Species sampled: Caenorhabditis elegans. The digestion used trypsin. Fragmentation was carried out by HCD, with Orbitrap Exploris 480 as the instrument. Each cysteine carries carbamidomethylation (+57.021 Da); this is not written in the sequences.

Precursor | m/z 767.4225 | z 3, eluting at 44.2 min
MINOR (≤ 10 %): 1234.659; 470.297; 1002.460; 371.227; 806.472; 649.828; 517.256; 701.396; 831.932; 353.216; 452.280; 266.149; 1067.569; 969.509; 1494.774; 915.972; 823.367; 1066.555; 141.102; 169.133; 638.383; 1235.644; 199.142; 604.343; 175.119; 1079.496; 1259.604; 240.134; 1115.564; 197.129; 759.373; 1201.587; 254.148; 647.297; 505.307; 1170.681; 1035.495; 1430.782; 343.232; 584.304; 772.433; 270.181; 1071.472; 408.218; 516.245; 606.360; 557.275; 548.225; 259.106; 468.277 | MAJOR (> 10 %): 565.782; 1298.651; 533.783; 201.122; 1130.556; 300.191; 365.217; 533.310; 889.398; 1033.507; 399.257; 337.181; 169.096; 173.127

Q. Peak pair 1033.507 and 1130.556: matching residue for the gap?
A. They sit 97.049 apart, and that matches proline (P) (residue mass 97.053).

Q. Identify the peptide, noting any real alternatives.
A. TVVVAPAPAPVPAPPIANM(ox)TSQR [0.99]

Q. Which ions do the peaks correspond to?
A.
int(AP-CO)	141.102
int(AP)	169.096
int(PV-CO)	169.133
a2	173.127
y1	175.119
int(PV)	197.129
int(VV)	199.142
b2	201.122
int(APA)	240.134
int(PAP)	266.149
int(VVA)	270.181
b3	300.191
int(PAPV)	365.217
b4	399.257
b5-H2O	452.280
b5	470.297
y9²⁺	517.256
y10-CH4SO²⁺	533.783
y10-NH3²⁺	557.275
y10²⁺	565.782
b7	638.383
y12²⁺	649.828
y7-CH4SO	759.373
b9	806.472
y7	823.367
y16²⁺	831.932
y18²⁺	915.972
y9-CH4SO	969.509
y9	1033.507
y10-CH4SO	1066.555
y10	1130.556
b13	1170.681
y11	1201.587
y12	1298.651
y14	1494.774